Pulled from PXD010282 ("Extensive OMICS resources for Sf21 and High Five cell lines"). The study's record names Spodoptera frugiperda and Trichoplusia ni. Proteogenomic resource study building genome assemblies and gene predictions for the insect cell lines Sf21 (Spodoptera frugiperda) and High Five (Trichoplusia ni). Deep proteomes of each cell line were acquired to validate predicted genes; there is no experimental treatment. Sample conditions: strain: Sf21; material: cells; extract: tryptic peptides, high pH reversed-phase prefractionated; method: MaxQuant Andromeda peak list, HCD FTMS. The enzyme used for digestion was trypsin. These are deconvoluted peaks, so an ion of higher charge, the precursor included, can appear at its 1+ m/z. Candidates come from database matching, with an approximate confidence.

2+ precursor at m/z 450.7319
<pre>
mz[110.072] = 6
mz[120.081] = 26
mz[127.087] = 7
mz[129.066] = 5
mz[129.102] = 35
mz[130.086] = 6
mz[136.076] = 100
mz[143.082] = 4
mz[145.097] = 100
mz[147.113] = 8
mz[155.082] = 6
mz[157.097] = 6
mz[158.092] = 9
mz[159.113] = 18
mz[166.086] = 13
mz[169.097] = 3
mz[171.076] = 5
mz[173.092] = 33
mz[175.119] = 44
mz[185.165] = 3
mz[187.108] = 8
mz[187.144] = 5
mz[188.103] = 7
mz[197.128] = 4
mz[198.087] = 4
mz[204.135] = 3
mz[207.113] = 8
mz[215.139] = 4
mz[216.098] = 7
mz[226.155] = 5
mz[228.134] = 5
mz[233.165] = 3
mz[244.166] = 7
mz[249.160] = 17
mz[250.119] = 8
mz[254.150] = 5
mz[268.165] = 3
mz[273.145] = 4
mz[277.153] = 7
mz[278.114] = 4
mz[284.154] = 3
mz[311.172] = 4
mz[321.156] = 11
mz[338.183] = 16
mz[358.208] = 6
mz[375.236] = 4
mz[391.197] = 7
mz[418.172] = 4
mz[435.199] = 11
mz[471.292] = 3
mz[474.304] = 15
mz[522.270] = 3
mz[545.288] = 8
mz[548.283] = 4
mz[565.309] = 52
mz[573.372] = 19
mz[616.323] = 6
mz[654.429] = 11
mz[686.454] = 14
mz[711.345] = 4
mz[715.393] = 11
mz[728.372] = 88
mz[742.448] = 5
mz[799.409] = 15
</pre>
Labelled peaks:
175.119	y1 +R
338.183	y2 +Y
565.309	y4 +LN
728.372	y5 +Y
799.409	y6 +A
173.092	b2 +TA
158.092	y1-NH3
321.156	y2-NH3
435.199	y3-NH3
548.283	y4-NH3
711.345	y5-NH3
155.082	b2-H2O
145.097	a2
228.134	internal-LN
249.160	internal-YL-CO
250.119	internal-NY-CO
277.153	internal-YL
278.114	internal-NY
391.197	internal-YLN
136.076	Y immonium
Peptide candidates:
#1 TAYLNYR (confidence 98%)
Monoisotopic mass: 899.4501 Da | Mass error: -1.0 ppm | Share of listed intensity explained: 61% | Backbone bonds with an ion: 5 of 6 | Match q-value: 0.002 | Neutral mass: 899.449 Da | Residues the ladder does not order: L4-N5